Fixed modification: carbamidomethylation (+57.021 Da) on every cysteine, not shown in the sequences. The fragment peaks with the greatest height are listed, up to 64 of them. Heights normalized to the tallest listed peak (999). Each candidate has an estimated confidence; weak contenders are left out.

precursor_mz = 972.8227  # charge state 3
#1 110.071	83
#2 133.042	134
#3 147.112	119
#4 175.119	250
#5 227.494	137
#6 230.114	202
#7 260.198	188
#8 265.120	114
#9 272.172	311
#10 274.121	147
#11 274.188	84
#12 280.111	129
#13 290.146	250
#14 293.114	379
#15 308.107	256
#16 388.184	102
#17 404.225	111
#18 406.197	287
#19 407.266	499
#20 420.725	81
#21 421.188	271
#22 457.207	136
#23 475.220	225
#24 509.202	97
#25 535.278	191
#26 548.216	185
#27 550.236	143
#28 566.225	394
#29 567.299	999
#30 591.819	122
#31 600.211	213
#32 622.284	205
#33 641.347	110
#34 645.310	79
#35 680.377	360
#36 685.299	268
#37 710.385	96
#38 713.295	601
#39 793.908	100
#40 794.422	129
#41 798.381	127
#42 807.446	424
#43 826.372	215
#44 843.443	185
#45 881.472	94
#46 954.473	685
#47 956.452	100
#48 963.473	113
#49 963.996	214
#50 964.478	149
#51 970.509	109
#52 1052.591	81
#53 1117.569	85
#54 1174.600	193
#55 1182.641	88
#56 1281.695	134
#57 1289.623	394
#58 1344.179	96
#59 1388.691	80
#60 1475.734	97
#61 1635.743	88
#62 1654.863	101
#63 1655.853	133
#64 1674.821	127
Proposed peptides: {"TQPLQHHNLLVCSVN[Deamidated]GFYPGHIEVR": "confident"}
Modified residues: deamidation on N15 | Share of listed intensity explained: 26% | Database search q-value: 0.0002 | Stretches of unproven order: T1-Q2, P3-N8, G20-E23
Peak labels:
110.071  H immonium
133.042  C(cam) immonium
175.119  y1
230.114  b2
274.188  y2
404.225  y7 2+
535.278  b9 2+
591.819  b10 2+
641.347  b11 2+
645.310  y11 2+
710.385  y6
807.446  y7
956.452  b8
970.509  y8
1117.569  y9
1174.600  y10
1182.641  b10
1281.695  b11
1289.623  y11
1344.179  y23 2+
1388.691  y12
1475.734  y13
1635.743  y14

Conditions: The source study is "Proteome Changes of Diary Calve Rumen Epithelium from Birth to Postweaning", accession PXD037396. Sampled organism(s): Bos taurus. The peptides result from digestion with trypsin. Recorded with HCD fragmentation (instrument: Q Exactive HF).